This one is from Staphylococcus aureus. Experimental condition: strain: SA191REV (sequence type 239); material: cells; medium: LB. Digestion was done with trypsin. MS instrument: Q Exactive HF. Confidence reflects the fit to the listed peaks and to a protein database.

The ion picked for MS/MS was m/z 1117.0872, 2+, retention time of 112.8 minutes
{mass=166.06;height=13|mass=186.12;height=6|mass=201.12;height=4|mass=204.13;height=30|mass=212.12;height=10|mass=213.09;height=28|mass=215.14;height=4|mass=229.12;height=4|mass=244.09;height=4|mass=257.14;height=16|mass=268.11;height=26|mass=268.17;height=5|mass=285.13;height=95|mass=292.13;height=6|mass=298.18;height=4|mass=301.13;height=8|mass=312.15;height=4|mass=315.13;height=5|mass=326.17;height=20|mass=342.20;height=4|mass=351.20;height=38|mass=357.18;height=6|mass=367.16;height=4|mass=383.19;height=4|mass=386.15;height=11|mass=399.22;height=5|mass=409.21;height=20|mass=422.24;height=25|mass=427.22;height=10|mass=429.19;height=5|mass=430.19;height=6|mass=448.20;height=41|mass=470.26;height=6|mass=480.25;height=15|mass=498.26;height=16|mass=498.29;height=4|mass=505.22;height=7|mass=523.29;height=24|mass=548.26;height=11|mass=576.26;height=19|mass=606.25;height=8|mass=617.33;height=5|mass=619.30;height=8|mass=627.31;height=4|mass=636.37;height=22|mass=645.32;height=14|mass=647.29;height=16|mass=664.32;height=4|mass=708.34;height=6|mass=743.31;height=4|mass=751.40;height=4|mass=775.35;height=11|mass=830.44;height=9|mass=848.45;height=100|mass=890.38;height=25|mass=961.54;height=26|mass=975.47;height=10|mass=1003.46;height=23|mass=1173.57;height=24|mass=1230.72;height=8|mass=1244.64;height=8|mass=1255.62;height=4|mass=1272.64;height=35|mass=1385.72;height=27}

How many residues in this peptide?
A total of 21 residues.

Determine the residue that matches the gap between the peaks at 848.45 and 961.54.
Observed 113.09, residue mass 113.08, matched to leucine or isoleucine (L/I).

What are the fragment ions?
y2 +GK (204.13), y3 +F (351.20), y4 +A (422.24), y5 +T (523.29), y6 +L (636.37), y7 +D (751.40), y8 +P (848.45), y9 +I (961.54), y12 +LGV (1230.72), b2 +FH (285.13), b3 +Y (448.20), b4 +G (505.22), b5 +A (576.26), b6 +A (647.29), b7 +Q (775.35), b8 +D (890.38), b9 +L (1003.46), b11 +LG (1173.57), b12 +V (1272.64), b13 +I (1385.72), y2-H2O (186.12), y8-H2O (830.44), b3-H2O (430.19), b12-NH3 (1255.62), a2 (257.14), a5 (548.26), a6 (619.30), a9 (975.47), a12 (1244.64), internal-DL-CO (201.12), internal-PD (213.09), internal-LT (215.14), internal-DL (229.12), internal-QD (244.09), internal-YGA (292.13), internal-HY (301.13), internal-AQD (315.13), internal-IPD (326.17), internal-DLL (342.20), internal-QDL (357.18), internal-DLLG (399.22), internal-PDLT (427.22), internal-HYGA (429.19), internal-QDLL (470.26), internal-PDLTA (498.26), internal-PDLTAF (645.32)

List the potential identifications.
FHYGAAQDLLGVIPDLTAFGK (secure)

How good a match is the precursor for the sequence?
The m/z calculates to 1117.0862, so the error is +0.9 ppm.